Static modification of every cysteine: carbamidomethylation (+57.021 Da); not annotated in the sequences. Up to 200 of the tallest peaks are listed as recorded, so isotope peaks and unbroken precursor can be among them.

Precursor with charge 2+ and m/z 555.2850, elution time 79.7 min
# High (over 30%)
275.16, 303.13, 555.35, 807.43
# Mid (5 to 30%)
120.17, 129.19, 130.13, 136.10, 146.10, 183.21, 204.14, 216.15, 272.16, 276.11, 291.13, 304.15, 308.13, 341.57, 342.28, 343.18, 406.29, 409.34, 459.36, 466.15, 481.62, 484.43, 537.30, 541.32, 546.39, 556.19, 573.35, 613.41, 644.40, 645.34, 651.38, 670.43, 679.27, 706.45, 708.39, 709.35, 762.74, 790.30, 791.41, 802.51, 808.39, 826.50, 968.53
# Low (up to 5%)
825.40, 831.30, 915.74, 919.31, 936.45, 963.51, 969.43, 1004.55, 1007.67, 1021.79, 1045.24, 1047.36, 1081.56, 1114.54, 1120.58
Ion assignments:
- y2 +GK, 204.14
- y5 +GVV, 459.36
- y6 +N, 573.35
- y7 +A, 644.40
- y8 +Y, 807.43
- y9 +E, 936.45
- b3 +[Delta:H(2)C(2)]-FEY, 466.15
- b4 +A, 537.30
- b5 +N, 651.38
- b6 +G, 708.39
- b9 +VVG, 963.51
- y1-H2O, 129.19
- y1-NH3, 130.13
- b7-NH3, 790.30
- a1, 146.10
- a2, 275.16
- b2 or y3, 303.13
- parent-H2O++, 546.39
- imm. F, 120.17
- imm. Y, 136.10
- y7 isotope, 645.34
- y8 isotope, 808.39
Best match: [Delta:H(2)C(2)]-FEYANGVVGK
Probability correct: 0.90
PTMs: an acetaldehyde adduct on the N-terminus; Theoretical neutral mass: 1108.5553 Da; Cleavages seen: 8 of 9; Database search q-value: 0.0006

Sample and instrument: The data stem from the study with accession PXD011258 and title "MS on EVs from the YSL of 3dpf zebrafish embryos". The sample comes from Danio rerio. Conditions of this sample: material: extracellular vesicles. The protease used was trypsin. For these measurements the instrument was LTQ Orbitrap and fragmentation was done by HCD. Low-resolution MS/MS; allow 0.5 m/z on fragment masses.